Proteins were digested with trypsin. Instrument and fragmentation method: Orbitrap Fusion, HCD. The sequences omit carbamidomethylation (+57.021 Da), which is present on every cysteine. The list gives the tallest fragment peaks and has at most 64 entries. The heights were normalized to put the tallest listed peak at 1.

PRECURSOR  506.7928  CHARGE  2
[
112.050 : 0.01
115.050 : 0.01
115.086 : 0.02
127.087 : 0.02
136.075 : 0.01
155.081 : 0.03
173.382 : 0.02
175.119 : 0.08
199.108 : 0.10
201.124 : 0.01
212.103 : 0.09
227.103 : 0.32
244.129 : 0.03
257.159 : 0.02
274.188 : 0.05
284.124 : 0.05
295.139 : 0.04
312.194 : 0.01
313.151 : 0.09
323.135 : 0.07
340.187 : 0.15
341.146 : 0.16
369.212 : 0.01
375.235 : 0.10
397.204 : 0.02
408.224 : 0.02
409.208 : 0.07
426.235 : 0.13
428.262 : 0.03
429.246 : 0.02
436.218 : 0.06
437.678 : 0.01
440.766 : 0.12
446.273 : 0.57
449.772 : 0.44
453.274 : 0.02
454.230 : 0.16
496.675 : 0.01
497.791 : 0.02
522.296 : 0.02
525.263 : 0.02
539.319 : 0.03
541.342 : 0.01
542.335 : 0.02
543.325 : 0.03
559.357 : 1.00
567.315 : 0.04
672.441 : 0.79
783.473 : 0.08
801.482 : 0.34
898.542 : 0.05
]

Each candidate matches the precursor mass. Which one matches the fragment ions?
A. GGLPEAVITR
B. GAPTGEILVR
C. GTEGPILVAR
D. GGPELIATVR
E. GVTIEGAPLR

D, peptide GGPELIATVR.

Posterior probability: 0.99
Fragment ions: y5 (559.357), y6 (672.441), y4 (446.273), y8²⁺ (449.772), y7 (801.482), int. PE (227.103), b5 (454.230), b4 (341.146), int. PEL (340.187), a5 (426.235), y8-H2O²⁺ (440.766), y3 (375.235), int. PE-CO (199.108), b3 (212.103), a4 (313.151), y1 (175.119), y7-H2O (783.473), b4-H2O (323.135), b5-H2O (436.218), int. GPE (284.124), y2 (274.188), y8 (898.542), b6 (567.315), y4-H2O (428.262), a6 (539.319), int. GP (155.081), int. PELI (453.274), y5-NH3 (542.335), y2-NH3 (257.159), precursor-H2O²⁺ (497.791), y4-NH3 (429.246), int. GP-CO (127.087), y5-H2O (541.342), int. TV (201.124), b2 (115.050)